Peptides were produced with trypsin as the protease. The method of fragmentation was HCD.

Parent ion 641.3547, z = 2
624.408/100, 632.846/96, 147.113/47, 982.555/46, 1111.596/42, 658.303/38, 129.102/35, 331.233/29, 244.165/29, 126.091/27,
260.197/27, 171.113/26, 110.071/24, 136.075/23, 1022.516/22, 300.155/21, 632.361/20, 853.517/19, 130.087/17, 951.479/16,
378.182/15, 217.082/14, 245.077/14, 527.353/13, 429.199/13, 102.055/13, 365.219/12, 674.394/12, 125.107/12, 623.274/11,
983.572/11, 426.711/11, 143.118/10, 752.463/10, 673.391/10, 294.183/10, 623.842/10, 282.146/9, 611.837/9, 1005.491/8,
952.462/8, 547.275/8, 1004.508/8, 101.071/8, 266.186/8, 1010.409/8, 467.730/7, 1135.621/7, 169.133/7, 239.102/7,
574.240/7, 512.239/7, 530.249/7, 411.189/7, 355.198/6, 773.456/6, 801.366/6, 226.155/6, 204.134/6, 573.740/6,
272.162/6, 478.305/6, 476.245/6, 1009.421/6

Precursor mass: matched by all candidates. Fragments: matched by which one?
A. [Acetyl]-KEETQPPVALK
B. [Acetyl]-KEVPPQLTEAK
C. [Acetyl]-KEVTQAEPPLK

Choice A, [Acetyl]-KEETQPPVALK. Ion matches (b and y): 19 for A, 6 for B and 8 for C.

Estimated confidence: very high, 99%
Labelled peaks:
101.07,imm Q
102.06,imm E
129.10,y1-H2O+
130.09,y1-NH3+
143.12,a1+
147.11,y1+
171.11,b1+
260.20,y2+
272.16,a2+
282.15,b2-H2O+
294.18,internal-PPV
300.16,b2+
331.23,y3+
365.22,internal-PPVA
378.18,b6++
411.19,b3-H2O+
426.71,b7++
429.20,b3+
467.73,b8-NH3++
476.25,b8++
478.31,internal-PPVAL
512.24,b4-H2O+
527.35,y5+
530.25,b4+
624.41,y6+
632.36,precursor-H2O++
632.85,precursor-NH3++
658.30,b5+
752.46,y7+
853.52,y8+
951.48,b8+
982.56,y9+
1004.51,b9-H2O+
1005.49,b9-NH3+
1022.52,b9+
1111.60,y10+